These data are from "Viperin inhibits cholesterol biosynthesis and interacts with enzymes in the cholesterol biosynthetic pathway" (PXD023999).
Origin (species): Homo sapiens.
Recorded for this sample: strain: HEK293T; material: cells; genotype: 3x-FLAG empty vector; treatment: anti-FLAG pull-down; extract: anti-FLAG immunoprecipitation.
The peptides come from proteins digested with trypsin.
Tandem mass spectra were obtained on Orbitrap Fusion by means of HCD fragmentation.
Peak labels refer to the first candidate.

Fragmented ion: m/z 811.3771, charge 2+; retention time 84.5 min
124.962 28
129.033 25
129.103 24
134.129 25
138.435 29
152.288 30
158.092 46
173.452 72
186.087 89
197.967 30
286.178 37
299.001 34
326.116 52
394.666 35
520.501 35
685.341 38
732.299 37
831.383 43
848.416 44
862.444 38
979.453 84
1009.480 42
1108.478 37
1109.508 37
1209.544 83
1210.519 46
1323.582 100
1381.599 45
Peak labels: 685.341 is y_5, 848.416 is y_6 +Y, 979.453 is y_7 +M, 1108.478 is y_8 +E, 1209.544 is y_9 +T, 1323.582 is y_10 +N, 186.087 is b_2 +NA, 831.383 is y_6-NH3, 158.092 is a_2
Likeliest peptide: NAINTEMYHEIMR - 0.99
PTMs: none
Calculated monoisotopic mass: 1620.7388 Da
Bond coverage: 7 of 12
Protein match: Enoyl-CoA delta isomerase 2 (ECI2, O75521)
Location: 162-174
Organism: Homo sapiens
Observed mass: 1620.740 Da